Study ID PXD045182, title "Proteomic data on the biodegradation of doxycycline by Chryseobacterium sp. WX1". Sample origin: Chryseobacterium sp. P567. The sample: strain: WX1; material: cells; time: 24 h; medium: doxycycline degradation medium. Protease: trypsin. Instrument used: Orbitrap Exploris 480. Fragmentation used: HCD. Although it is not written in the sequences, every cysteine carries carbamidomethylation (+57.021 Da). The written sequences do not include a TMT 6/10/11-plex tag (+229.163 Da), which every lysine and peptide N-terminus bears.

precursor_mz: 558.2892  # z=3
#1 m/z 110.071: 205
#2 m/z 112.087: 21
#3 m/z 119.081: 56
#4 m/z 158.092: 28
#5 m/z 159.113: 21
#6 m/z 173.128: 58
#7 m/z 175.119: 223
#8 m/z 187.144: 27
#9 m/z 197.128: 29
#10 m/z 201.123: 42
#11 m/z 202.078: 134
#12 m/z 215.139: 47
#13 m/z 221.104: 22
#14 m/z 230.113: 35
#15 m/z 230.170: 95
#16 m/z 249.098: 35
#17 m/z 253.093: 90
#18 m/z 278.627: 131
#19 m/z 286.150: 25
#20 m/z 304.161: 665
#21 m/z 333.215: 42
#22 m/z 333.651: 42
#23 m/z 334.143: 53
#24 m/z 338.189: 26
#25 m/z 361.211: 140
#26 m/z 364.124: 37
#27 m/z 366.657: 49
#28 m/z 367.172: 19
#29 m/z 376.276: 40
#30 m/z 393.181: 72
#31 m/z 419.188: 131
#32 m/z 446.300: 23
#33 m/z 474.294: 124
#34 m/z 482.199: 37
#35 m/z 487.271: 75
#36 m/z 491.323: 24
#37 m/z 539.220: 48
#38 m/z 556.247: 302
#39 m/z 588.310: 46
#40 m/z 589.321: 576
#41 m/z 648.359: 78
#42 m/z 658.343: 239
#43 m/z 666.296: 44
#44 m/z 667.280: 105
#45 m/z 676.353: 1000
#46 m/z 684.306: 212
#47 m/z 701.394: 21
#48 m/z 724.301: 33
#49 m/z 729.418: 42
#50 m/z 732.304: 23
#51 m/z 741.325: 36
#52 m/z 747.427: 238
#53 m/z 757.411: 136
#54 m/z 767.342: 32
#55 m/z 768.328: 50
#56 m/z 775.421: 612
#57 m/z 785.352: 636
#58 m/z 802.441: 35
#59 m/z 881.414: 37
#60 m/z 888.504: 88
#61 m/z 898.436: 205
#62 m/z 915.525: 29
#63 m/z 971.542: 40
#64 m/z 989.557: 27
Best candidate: MIDSVITQHDER
Chance of being right: 0.99
Modified residues: only the fixed ones | Precursor mass error: +0.3 ppm | Explained intensity: 89% | Backbone bonds with an ion: 11 of 11 | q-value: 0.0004 | Source protein: Polyribonucleotide nucleotidyltransferase (pnp, A0A411DQJ8) | Location: 372-383 | Termini: one end was not made by the enzyme | Order taken from the database: none
Assigned peaks: {"imm(H)": 110.071, "imm(R-NH3)": 112.087, "y1-NH3": 158.092, "y1": 175.119, "int IT-CO": 187.144, "int IT-H2O": 197.128, "int IT": 215.139, "int TQ": 230.113, "cleaved tag": 230.170, "int HD": 253.093, "y4^2": 278.627, "y2-H2O": 286.150, "y2": 304.161, "a1": 333.215, "y5-H2O^2": 333.651, "y5-NH3^2": 334.143, "b1": 361.211, "int TQH": 367.172, "y6^2": 393.181, "y3": 419.188, "a2": 446.300, "b2": 474.294, "int TQHD": 482.199, "y4-NH3": 539.220, "y4": 556.247, "b3": 589.321, "a4": 648.359, "b4-H2O": 658.343, "y5-H2O": 666.296, "y5-NH3": 667.280, "b4": 676.353, "y5": 684.306, "a5": 747.427, "b5-H2O": 757.411, "y6-H2O": 767.342, "y6-NH3": 768.328, "b5": 775.421, "y6": 785.352, "y7-NH3": 881.414, "b6": 888.504, "y7": 898.436, "b7-H2O": 971.542, "b7": 989.557}